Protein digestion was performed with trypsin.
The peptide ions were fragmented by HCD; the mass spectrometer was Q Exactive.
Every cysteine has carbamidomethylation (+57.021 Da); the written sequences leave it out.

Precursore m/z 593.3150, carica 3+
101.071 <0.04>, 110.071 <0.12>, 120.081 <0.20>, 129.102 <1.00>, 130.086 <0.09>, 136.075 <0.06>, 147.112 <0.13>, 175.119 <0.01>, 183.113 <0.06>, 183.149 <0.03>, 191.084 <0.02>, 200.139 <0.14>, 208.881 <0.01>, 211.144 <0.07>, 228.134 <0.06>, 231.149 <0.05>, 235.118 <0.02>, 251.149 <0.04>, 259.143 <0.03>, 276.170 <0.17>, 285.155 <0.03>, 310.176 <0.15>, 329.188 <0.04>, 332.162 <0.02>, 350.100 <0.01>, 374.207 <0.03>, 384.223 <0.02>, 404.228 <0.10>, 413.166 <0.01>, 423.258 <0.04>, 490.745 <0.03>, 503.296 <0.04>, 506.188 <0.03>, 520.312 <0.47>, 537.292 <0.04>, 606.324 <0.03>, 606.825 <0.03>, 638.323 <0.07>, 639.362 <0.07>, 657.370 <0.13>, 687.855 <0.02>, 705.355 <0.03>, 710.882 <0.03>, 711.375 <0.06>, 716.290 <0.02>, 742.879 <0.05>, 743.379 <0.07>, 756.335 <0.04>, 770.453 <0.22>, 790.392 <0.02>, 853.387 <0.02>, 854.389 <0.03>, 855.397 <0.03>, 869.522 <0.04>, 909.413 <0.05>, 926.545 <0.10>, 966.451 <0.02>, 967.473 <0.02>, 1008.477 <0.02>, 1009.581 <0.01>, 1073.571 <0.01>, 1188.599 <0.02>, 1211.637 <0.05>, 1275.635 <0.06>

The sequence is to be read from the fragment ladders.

The 3+ precursor at m/z 593.3150 corresponds to a neutral mass of 1776.923 Da.

The y series is read from the C-terminus and starts from water plus a proton (19.018):
y1 147.112: +128.094 = K
y2 310.176: +163.064 = Y
y3 423.258: +113.082 = L/I
y4 520.312: +97.054 = P
y5 657.370: +137.058 = H
y6 770.453: +113.083 = L/I
y7 869.522: +99.069 = V
y8 926.545: +57.023 = G
y9 1073.571: +147.026 = M(+15.99)
y10 1188.599: +115.028 = D
y11 1275.635: +87.036 = S
From the final y ion to the full peptide (MH+): 502.30 = a gap that this step does not resolve

b series, N-terminal residue first, counted from a proton (1.007):
b2 276.170: +275.163 = a gap (could be F + K, in either order)
b3 404.228: +128.058 = Q
b4 503.296: +99.068 = V
b6 705.355: +202.059 = a gap (could be A + M, or D + S, in either order)
b8 909.413: +204.058 = a gap (could be G + M(+15.99), in either order)
b9 1008.477: +99.064 = V

These steps get as far as <gap 275.163>QVSDM[Oxidation]GVLHPLYK, leaving the gaps open. Read L as L or I.

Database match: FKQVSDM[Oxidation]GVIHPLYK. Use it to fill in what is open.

FK accounts for the 275.163 gap (calc. 275.163).
The peptide's calculated mass is 1776.923 Da.

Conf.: almost certain
Matched peaks: y1-H2O = 129.10, y4 = 520.31, y6 = 770.45, imm(F) = 120.08, b2 = 276.17, y2 = 310.18, internal-QV-CO = 200.14, y5 = 657.37, y1 = 147.11, imm(H) = 110.07, b3 = 404.23, y8 = 926.55, y1-NH3 = 130.09, y13-NH3++ = 743.38, internal-PL = 211.14, y11++ = 638.32, imm(Y) = 136.08, y11 = 1275.64, internal-QV = 228.13, y11-CH4SO = 1211.64, b8 = 909.41, y13-H2O++ = 742.88, b4 = 503.30, imm(Q) = 101.07, internal-IH = 251.15, y9++ = 537.29, y5++ = 329.19, y3 = 423.26, y7 = 869.52, internal-PL-CO = 183.15, internal-PLY = 374.21, b2-NH3 = 259.14, y11-CH4SO++ iso1 = 606.83, y11-CH4SO++ = 606.32, b6 = 705.36, y10 = 1188.60, internal-HP = 235.12, b9 = 1008.48, y12++ = 687.86, y9 = 1073.57, y9-CH4SO = 1009.58, internal-SDM[Oxidation] = 350.10